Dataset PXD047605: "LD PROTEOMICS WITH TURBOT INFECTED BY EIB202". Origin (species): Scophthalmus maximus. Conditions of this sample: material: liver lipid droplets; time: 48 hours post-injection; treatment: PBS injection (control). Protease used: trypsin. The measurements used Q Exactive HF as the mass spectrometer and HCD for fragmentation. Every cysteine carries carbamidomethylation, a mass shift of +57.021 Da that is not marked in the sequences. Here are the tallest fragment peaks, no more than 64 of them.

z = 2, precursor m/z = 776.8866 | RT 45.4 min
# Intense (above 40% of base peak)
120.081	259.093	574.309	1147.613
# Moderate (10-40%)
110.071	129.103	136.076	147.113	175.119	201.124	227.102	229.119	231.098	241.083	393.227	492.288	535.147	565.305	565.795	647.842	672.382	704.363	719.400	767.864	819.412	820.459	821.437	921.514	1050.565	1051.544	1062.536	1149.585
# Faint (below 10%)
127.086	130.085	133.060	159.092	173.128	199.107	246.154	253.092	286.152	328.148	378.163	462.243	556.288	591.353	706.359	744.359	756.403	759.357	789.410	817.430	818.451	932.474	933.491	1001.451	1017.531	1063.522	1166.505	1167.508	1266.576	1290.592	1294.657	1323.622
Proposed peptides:
* EEFPETTQVVFAR (high)
Modified residues: none | Error: +1.1 ppm | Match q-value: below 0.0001 | Residues the ladder does not order: T7-Q8
Labelled peaks: imm F = 120.081; y1 = 175.119; internal PE-28 = 199.107; internal PE = 227.102; a2 = 231.098; b2-18 = 241.083; y2 = 246.154; b2 = 259.093; internal PET = 328.148; a3 = 378.163; y3 = 393.227; y4 = 492.288; y10-18^2 = 565.305; y10-17^2 = 565.795; y10^2 = 574.309; y5 = 591.353; y11^2 = 647.842; y7 = 820.459; y8 = 921.514; y9 = 1050.565; y10 = 1147.613; b11-17 = 1290.592; y11 = 1294.657